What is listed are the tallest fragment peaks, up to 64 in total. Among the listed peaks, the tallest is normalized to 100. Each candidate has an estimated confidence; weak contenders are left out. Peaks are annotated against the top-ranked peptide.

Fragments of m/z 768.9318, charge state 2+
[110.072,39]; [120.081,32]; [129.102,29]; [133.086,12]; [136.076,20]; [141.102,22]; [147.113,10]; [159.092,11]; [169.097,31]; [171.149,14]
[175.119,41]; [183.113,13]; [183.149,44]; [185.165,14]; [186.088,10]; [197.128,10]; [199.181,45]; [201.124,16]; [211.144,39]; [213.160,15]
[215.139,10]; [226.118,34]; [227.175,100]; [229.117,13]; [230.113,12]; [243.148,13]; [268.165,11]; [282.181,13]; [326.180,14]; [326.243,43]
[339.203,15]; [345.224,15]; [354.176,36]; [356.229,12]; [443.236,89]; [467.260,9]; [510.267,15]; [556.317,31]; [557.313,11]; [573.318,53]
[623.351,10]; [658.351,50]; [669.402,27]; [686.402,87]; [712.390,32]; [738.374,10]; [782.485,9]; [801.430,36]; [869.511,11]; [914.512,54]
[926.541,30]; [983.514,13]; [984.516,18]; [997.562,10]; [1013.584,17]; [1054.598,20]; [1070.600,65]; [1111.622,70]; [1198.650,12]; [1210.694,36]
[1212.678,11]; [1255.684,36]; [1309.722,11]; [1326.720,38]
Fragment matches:
y1 +R: 175.12
y5: 573.32
y6 +L: 686.40
y7 +D: 801.43
y8 +I: 914.51
y9 +V: 1013.58
y10 +G: 1070.60
y11 +Q: 1198.65
y12 +G: 1255.68
y13 +A: 1326.72
y14++ +P: 712.39
b2 +LP: 211.14
b3 +A: 282.18
b4 +G: 339.20
b5 +Q: 467.26
b7 +GV: 623.35
a2: 183.15
internal PAG: 226.12
internal LPG: 268.17
internal PAGQ: 354.18
internal PAGQGV: 510.27
Match: LPAGQGVIDLPGLMR [secure]
Formula: C68H117N19O19S | Precursor mass error: -0.2 ppm | Bonds covered: 11 of 14 | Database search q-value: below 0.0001 | Observed mass: 1535.849 Da | Residues the ladder does not order: P11-M14

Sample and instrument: The enzyme used for digestion was trypsin. Data were collected on Q Exactive.